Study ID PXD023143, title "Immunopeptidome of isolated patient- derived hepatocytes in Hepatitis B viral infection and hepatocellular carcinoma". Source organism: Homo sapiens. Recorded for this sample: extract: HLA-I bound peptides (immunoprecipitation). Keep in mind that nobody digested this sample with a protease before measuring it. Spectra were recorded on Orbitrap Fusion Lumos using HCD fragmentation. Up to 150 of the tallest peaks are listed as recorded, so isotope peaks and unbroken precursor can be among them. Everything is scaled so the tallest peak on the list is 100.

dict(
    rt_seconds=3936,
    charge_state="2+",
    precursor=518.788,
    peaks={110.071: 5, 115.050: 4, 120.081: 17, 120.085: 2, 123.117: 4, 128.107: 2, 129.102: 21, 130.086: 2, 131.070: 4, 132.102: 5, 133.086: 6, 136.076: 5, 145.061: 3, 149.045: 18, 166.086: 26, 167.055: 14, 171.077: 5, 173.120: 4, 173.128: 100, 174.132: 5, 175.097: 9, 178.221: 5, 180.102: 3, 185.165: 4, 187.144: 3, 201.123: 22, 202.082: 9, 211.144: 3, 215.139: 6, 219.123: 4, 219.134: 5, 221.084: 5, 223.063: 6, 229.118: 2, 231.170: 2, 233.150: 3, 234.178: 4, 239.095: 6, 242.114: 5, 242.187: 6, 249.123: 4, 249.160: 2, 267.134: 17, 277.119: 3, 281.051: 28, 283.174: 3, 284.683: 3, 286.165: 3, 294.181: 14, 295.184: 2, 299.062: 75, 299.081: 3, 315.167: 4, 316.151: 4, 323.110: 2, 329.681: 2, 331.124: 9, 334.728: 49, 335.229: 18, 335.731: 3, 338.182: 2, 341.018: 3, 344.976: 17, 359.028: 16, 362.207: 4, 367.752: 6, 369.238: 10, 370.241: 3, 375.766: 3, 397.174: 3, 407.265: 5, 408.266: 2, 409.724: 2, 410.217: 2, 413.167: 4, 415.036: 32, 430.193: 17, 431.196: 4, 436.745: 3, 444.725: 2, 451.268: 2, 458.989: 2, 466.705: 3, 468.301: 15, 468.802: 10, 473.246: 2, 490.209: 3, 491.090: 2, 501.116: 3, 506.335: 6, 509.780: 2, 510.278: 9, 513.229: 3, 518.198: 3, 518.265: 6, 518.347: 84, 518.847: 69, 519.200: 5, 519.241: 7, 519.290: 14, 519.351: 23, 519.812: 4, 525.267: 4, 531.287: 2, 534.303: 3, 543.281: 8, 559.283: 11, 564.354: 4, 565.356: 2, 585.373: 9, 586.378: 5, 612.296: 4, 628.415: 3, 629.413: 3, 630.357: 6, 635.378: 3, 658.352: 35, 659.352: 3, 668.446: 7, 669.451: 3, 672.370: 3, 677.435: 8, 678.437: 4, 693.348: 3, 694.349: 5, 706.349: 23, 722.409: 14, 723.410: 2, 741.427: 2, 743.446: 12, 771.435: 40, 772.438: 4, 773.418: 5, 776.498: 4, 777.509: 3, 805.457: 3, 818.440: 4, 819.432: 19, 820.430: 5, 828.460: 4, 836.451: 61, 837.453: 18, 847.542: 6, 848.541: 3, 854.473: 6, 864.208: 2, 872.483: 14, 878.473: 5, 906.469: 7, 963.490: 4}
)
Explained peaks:
  166.086 y1+ +F
  294.181 y2+ +K
  407.265 y3+ +L
  506.335 y4+ +V
  635.378 y5+ +E
  722.409 y6+ +S
  836.451 y7+ +N
  201.123 b2+ +SI
  315.167 b3+ +N
  818.440 y7-H2O+
  819.432 y7-NH3+
  409.724 y7-H2O++
  410.217 y7-NH3++
  513.229 b5-H2O+
  612.296 b6-H2O+
  173.128 a2+
  509.780 precursor-H2O++
  510.278 precursor-NH3++
  316.151 internal SEV
  331.124 internal NSE
  430.193 internal NSEV
  120.081 Imm-F
  174.132 a2+ isotope
  295.184 y2+ isotope
  408.266 y3+ isotope
  431.196 internal NSEV isotope
  723.410 y6+ isotope
  820.430 y7-NH3+ isotope
  837.453 y7+ isotope
Proposed sequence: SINSEVLKF (99%)
Molecular formula: C47H77N11O15; Calculated monoisotopic mass: 1035.5601 Da; Explained intensity: 27%; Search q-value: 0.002; Protein: Probable helicase senataxin (SETX, Q7Z333); Residues: 2051-2059; Protein's organism: Homo sapiens